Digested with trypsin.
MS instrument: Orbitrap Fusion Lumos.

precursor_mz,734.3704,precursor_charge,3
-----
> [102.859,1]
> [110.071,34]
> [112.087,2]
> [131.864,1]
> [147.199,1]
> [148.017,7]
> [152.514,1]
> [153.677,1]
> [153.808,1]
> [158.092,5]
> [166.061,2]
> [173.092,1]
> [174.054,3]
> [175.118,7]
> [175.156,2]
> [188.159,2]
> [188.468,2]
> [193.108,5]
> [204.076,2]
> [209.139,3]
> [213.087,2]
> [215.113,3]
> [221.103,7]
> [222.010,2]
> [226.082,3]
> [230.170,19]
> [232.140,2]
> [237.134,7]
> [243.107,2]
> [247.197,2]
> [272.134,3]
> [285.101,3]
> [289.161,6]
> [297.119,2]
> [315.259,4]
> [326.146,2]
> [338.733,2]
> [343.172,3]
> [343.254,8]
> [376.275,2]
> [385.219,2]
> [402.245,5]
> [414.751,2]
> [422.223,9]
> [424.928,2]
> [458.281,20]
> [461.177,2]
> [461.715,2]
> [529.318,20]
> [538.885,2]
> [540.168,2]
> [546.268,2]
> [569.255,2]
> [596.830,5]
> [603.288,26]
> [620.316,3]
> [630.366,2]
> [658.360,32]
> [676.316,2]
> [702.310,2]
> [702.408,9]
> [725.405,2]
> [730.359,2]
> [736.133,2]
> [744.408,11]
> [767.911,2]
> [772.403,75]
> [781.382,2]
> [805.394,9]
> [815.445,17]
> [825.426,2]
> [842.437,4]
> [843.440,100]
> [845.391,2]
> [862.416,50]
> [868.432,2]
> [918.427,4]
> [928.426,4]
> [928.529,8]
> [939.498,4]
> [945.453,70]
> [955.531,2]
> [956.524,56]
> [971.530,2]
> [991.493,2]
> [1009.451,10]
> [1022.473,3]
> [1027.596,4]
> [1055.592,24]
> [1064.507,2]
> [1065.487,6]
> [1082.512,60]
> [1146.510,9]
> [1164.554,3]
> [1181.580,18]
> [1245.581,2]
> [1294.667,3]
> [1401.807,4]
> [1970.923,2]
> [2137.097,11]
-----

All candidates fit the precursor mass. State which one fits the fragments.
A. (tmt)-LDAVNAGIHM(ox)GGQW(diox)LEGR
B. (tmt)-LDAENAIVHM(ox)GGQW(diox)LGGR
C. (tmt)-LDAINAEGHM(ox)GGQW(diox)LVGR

B: (tmt)-LDAENAIVHM(ox)GGQW(diox)LGGR. The counts of b and y ions that match are 5 for A, 19 for B and 7 for C.

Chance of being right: 90%
Ion assignments:
m/z 843.440: b6
m/z 772.403: b5
m/z 945.453: y9-CH4SO
m/z 1082.512: y10-CH4SO
m/z 956.524: b7
m/z 862.416: y8
m/z 110.071: immonium H
m/z 658.360: b4
m/z 603.288: y5-NH3
m/z 1055.592: b8
m/z 529.318: b3
m/z 458.281: b2
m/z 230.170: cleaved tag
m/z 1181.580: y11-CH4SO
m/z 815.445: a6
m/z 744.408: a5
m/z 1009.451: y9
m/z 805.394: y7
m/z 1146.510: y10
m/z 343.254: b1
m/z 928.529: a7
m/z 237.134: internal-VH
m/z 175.118: y1
m/z 289.161: y3
m/z 402.245: y4
m/z 158.092: y1-NH3
m/z 596.830: b9^2
m/z 1027.596: a8
m/z 315.259: a1
m/z 939.498: b7-NH3
m/z 620.316: y5
m/z 272.134: y3-NH3
m/z 285.101: internal-HM(ox)
m/z 209.139: internal-VH-CO
m/z 1294.667: y12-CH4SO
m/z 215.113: y2-NH3
m/z 232.140: y2
m/z 825.426: b6-H2O
m/z 1245.581: y11
m/z 630.366: a4
m/z 112.087: immonium R-NH3
m/z 461.177: internal-GGQW(diox)
m/z 385.219: y4-NH3
m/z 845.391: y8-NH3
m/z 243.107: internal-GGQ